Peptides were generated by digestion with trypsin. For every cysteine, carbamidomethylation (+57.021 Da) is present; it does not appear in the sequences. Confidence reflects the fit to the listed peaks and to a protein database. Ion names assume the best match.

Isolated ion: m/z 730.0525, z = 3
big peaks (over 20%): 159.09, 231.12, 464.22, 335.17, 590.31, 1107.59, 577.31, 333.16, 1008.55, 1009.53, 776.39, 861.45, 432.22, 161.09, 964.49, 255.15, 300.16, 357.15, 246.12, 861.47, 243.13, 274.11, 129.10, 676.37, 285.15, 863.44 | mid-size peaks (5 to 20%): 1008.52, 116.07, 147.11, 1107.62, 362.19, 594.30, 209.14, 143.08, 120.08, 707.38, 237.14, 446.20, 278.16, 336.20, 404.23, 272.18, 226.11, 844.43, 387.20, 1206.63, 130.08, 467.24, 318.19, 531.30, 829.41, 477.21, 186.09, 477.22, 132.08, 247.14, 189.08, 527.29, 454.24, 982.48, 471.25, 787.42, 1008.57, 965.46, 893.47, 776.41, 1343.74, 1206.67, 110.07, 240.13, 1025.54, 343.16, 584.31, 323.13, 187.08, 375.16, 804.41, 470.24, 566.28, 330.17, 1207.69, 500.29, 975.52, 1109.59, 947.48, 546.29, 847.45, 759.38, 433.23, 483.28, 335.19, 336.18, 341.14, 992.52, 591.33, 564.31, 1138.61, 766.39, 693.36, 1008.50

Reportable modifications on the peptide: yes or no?
No modifications to list.

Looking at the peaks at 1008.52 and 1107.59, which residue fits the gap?
Measured gap 99.07 versus residue mass 99.07: a match to valine (V).

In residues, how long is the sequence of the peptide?
19 residues long.

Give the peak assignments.
y2 278.16
y3 335.17
y4 464.22
y5 577.31
y6 676.37
y7 804.41
y8 861.45
y9 1008.52
y10 1107.59
y11 1206.67
y12 1343.74
b3 375.16
b8 982.48
y4-18 446.20
y8-17 844.43
b3-18 357.15
b4-18 470.24
b8-17 965.46
b17-17^2 947.48
int(IEG) 300.16
int(FGQ) 333.16
int(HVV) 336.20
int(HVVF) 483.28

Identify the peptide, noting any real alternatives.
1) TSWLDNKHVVFGQVIEGMK 0.99